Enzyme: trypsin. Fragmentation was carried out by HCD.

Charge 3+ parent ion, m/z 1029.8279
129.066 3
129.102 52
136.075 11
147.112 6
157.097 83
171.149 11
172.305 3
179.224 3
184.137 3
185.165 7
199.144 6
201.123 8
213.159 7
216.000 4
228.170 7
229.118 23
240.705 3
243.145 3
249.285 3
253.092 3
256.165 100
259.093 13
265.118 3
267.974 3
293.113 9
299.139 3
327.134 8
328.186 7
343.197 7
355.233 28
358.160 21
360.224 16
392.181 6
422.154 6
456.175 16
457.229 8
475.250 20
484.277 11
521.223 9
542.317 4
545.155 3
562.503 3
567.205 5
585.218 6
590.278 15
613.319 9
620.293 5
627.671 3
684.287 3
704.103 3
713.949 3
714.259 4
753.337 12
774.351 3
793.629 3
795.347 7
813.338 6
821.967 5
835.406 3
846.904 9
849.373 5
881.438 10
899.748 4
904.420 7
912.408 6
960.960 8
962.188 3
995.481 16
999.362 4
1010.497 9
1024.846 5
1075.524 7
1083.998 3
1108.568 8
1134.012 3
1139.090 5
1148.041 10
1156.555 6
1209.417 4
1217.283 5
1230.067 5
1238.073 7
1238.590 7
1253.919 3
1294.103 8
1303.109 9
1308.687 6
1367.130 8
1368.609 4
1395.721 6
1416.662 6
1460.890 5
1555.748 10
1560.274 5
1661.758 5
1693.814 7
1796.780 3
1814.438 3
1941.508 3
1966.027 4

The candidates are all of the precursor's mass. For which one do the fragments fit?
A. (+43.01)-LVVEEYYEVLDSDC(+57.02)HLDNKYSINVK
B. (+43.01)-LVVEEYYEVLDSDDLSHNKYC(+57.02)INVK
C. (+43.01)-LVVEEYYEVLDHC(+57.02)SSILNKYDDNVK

Answer: C, (+43.01)-LVVEEYYEVLDHC(+57.02)SSILNKYDDNVK. b and y ions that find a matching peak: 15 for A, 15 for B and 24 for C.

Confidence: 99%
Annotated peaks:
- 147.112: y1
- 360.224: y3
- 475.250: y4
- 590.278: y5
- 753.337: y6
- 881.438: y7
- 995.481: y8
- 1108.568: y9
- 1308.687: y11
- 1395.721: y12
- 1555.748: y13
- 846.904: y14++
- 904.420: y15++
- 960.960: y16++
- 1010.497: y17++
- 1156.555: y19++
- 1238.073: y20++
- 1367.130: y22++
- 1416.662: y23++
- 157.097: b1
- 256.165: b2
- 355.233: b3
- 484.277: b4
- 613.319: b5
- 343.197: y3-NH3
- 1148.041: y19-NH3++
- 1294.103: y21-NH3++
- 129.102: a1
- 228.170: a2
- 171.149: internal-VV-CO
- 185.165: internal-VL-CO
- 199.144: internal-VV
- 201.123: internal-SI
- 213.159: internal-VL
- 229.118: internal-VE
- 243.145: internal-NK
- 253.092: internal-DH
- 259.093: internal-EE
- 265.118: internal-EY-CO
- 293.113: internal-EY
- 299.139: internal-YY-CO
- 327.134: internal-YY
- 328.186: internal-VVE
- 358.160: internal-VEE
- 392.181: internal-YEV
- 422.154: internal-EEY
- 456.175: internal-EYY
- 457.229: internal-VVEE
- 521.223: internal-VEEY
- 585.218: internal-EEYY
- 136.075: imm(Y)